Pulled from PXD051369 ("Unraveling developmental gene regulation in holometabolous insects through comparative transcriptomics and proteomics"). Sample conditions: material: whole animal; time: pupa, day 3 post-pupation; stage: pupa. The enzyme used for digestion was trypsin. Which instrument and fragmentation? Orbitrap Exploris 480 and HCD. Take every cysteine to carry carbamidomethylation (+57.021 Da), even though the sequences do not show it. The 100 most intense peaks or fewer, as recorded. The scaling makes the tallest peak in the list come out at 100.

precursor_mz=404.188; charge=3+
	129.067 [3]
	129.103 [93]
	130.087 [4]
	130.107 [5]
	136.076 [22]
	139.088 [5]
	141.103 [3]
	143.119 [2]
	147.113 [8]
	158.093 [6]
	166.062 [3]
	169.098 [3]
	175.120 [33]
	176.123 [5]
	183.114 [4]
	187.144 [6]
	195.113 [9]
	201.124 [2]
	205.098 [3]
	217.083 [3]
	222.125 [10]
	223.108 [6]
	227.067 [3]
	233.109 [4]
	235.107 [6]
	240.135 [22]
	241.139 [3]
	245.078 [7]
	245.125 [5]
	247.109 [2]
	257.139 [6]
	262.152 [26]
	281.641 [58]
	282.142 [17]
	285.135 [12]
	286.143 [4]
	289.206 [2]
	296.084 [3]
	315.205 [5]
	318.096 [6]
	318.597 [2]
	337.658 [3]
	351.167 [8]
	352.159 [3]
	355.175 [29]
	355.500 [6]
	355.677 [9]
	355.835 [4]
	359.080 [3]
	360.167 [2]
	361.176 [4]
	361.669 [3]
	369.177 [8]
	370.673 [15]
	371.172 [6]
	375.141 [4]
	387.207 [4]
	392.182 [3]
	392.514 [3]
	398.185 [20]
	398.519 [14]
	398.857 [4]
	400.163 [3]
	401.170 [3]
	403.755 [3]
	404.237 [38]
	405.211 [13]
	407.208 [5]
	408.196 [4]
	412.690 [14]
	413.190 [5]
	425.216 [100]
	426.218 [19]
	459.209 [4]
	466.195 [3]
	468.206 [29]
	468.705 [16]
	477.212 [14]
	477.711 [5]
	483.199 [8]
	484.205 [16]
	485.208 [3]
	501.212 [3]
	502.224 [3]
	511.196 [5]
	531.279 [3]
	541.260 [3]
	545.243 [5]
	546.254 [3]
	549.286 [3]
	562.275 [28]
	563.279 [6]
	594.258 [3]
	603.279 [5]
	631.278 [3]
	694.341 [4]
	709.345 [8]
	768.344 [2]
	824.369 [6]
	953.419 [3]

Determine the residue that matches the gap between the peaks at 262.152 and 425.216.
Subtraction gives 163.064, which matches the residue mass of tyrosine (Y) (163.063).

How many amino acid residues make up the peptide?
9 residues long.

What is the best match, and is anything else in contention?
EKEDFHYSR
Confidence in the match: 0.99
Alternatives: none in contention

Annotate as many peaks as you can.
175.120 y1+, 262.152 y2+, 425.216 y3+, 562.275 y4+, 281.641 y4++, 709.345 y5+, 355.175 y5++, 824.369 y6+, 412.690 y6++, 953.419 y7+, 477.212 y7++, 541.260 y8++, 361.176 y8+++, 158.093 y1-NH3+, 245.125 y2-NH3+, 407.208 y3-H2O+, 468.206 y7-H2O++, 240.135 b2-H2O+, 369.177 b3-H2O+, 484.205 b4-H2O+, 631.278 b5-H2O+, 398.185 precursor-H2O+++, 217.083 internal-ED-CO, 227.067 internal-ED-H2O, 245.078 internal-ED, 257.139 internal-FH-CO, 285.135 internal-FH, 400.163 internal-DFH, 136.076 imm. Y, 176.123 y1+ M+1, 241.139 b2-H2O+ M+1, 282.142 y4++ M+1, 355.677 y5++ M+1, 398.519 precursor-H2O+++ M+1, 398.857 precursor-H2O+++ M+2, 413.190 y6++ M+1, 426.218 y3+ M+1, 468.705 y7-H2O++ M+1, 477.711 y7++ M+1, 485.208 b4-H2O+ M+1, 563.279 y4+ M+1